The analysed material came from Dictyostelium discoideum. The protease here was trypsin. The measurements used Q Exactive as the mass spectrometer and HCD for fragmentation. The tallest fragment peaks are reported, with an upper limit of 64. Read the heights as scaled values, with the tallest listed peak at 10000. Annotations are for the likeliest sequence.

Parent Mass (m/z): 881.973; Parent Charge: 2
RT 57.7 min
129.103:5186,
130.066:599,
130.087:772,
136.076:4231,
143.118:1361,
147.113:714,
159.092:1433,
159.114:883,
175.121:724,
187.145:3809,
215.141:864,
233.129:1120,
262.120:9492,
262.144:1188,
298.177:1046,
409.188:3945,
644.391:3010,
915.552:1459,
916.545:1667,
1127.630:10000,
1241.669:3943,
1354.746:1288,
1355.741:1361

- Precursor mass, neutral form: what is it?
  The m/z less the proton mass (1.00728), all multiplied by 2, is 1761.931 Da.

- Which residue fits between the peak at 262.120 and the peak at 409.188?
  A residue mass of 147.068, that of phenylalanine (F), matches the observed gap of 147.068.

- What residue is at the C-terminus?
  Arginine [R].

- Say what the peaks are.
  175.12 -> y1; 644.39 -> y5; 915.55 -> y8; 1127.63 -> y10; 1241.67 -> y11; 1354.75 -> y12; 262.12 -> b2; 409.19 -> b3; 1355.74 -> y12 iso1

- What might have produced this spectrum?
    FNFINPDSIAPFKPR (prob. 0.99)

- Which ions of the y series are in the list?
  y1, y5, y8, y10, y11 and y12.

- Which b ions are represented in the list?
  b2 and b3.